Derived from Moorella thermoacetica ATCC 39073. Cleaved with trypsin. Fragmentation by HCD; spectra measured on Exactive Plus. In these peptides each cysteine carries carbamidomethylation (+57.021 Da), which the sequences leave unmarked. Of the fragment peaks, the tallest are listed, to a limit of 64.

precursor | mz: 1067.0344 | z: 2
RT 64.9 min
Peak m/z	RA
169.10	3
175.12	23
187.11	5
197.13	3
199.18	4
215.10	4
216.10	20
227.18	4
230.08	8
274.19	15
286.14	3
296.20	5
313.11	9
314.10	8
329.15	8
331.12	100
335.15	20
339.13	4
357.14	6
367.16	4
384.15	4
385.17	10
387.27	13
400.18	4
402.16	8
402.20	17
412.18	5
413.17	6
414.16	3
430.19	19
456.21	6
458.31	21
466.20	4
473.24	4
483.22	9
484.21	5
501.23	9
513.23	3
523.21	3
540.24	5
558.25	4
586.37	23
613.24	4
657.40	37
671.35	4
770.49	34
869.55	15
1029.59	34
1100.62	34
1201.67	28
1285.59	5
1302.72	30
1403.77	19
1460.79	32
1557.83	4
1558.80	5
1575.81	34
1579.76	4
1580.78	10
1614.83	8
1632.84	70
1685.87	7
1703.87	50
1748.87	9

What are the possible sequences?
#1 TNDVAGDGTTTACVLAQAIVR, almost certain

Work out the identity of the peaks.
- b_3, 331.12
- y_16, 1632.84
- y_17, 1703.87
- y_6, 657.40
- y_15, 1575.81
- y_9, 1029.59
- y_10, 1100.62
- y_7, 770.49
- y_14, 1460.79
- y_12, 1302.72
- y_11, 1201.67
- y_1, 175.12
- y_5, 586.37
- y_4, 458.31
- b_2, 216.10
- b_4, 430.19
- y_13, 1403.77
- a_4, 402.20
- y_8, 869.55
- y_2, 274.19
- y_3, 387.27
- b_5, 501.23
- b_3-H2O, 313.11
- b_5-H2O, 483.22
- internal NDV, 329.15
- internal ND, 230.08
- b_3-NH3, 314.10
- y_16-H2O, 1614.83
- y_17-H2O, 1685.87
- b_4-NH3, 413.17
- internal DV-CO, 187.11
- b_6-H2O, 540.24
- b_4-H2O, 412.18
- y_15-NH3, 1558.80
- b_5-NH3, 484.21
- b_6, 558.25
- internal NDVA, 400.18
- a_5, 473.24
- internal DV, 215.10
- internal DVA, 286.14

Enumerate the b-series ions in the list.
b2, b3, b4, b5 and b6.

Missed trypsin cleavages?
The peptide contains none.

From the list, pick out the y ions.
y1, y2, y3, y4, y5, y6, y7, y8, y9, y10, y11, y12, y13, y14, y15, y16 and y17.

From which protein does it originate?
Chaperonin GroEL 2 (groEL2, Q2RGL8), residues 80 to 100; it is shared, with other genes numbering 2.